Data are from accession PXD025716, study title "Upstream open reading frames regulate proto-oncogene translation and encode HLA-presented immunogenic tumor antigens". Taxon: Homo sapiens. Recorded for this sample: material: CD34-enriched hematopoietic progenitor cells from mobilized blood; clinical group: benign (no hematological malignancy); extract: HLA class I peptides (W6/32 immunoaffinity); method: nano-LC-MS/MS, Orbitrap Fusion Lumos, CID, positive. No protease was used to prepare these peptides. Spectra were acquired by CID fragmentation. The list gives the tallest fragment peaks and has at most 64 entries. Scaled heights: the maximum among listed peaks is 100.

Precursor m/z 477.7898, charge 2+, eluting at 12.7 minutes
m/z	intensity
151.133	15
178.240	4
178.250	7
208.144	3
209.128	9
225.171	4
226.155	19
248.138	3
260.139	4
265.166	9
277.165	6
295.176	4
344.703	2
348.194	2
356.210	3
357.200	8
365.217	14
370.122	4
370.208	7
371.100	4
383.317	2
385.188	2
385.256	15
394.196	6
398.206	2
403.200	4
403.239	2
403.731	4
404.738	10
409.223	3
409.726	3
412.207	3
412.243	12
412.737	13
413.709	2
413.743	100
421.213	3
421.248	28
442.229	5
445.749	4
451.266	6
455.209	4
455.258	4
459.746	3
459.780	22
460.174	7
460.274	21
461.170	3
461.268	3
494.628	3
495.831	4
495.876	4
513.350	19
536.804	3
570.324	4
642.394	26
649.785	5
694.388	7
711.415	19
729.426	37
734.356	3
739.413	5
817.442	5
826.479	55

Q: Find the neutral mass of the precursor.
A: A neutral mass of 953.565 Da follows from (m/z − 1.00728) × 2.

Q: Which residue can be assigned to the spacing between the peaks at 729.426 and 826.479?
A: A gap of 97.053 fits proline (P), residue mass 97.053.

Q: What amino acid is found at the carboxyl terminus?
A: L/I, that is, leucine or isoleucine.

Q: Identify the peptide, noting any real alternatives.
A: KPSEKPRL (confidence 0.99)

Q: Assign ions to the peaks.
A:
b2-H2O 208.144
b2-NH3 209.128
b2 226.155
b3-H2O 295.176
y6-H2O(2+) 356.210
y6(2+) 365.217
y3 385.256
b7-H2O(2+) 403.239
b7-NH3(2+) 403.731
y7-H2O(2+) 404.738
b7(2+) 412.243
y7(2+) 413.743
b4 442.229
y4 513.350
b5 570.324
y5 642.394
y6-H2O 711.415
y6 729.426
y7 826.479

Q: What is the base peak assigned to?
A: The ion at m/z 413.743 is y7(2+), corresponding to the last 7 residues (PSEKPRL), charge 2+.

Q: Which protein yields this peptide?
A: Histone deacetylase 7 (HDAC7, Q8WUI4), residues 393 to 400.